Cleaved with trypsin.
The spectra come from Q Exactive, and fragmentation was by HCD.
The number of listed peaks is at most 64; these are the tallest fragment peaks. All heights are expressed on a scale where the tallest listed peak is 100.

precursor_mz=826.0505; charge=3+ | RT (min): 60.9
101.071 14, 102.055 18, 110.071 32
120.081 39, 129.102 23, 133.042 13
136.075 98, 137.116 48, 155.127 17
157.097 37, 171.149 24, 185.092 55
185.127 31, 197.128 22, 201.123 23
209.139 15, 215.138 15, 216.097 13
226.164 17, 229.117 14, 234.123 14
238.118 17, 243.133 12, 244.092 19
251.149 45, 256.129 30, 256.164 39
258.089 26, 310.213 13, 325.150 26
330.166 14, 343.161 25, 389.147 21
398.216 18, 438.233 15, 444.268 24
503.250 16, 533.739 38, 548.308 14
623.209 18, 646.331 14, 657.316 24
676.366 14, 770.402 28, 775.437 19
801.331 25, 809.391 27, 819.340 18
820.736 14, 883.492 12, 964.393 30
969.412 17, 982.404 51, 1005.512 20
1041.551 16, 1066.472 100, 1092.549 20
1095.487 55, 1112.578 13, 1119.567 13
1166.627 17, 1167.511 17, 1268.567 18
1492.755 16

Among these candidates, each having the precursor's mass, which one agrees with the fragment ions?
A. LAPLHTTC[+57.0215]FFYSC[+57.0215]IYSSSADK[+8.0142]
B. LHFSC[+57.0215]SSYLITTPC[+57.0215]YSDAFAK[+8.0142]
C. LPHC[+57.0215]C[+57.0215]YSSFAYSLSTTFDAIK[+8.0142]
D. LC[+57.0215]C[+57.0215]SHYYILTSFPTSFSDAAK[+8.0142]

B
Compare the matched b and y ions: 2 for A, 15 for B, 1 for C and 4 for D.

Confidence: confident
Peaks accounted for: 110.07: imm H; 120.08: imm F; 133.04: imm C(cam); 136.08: imm Y; 137.12: y1-H2O; 155.13: y1; 197.13: internal IT-H2O; 209.14: y2-NH3; 215.14: internal IT; 226.16: y2; 234.12: b4-H2O^2+; 251.15: b2; 258.09: internal PC[+57.0215]; 398.22: b3; 444.27: y4; 533.74: y9^2+; 623.21: internal PC[+57.0215]YSD; 646.33: y6; 801.33: b7-H2O; 809.39: y7; 819.34: b7; 964.39: b8-H2O; 969.41: y8; 982.40: b8; 1066.47: y9; 1095.49: b9; 1167.51: y10; 1268.57: y11